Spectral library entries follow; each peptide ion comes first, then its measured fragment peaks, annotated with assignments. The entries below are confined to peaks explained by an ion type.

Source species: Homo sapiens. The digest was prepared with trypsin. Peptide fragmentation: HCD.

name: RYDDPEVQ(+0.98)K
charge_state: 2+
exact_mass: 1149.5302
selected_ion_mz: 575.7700
mz: [129.102, 130.086, 147.113, 258.147, 276.155, 375.225, 435.204, 550.227, 601.319, 776.331]
ab: [2964, 408, 1123, 970, 838, 1066, 635, 10000, 7207, 995]
assignment: ["y1-H2O", "y1-NH3", "y1", "y2-H2O", "y2", "y3", "b3", "b4", "y5", "b6"]
Estimated confidence: very high, 99%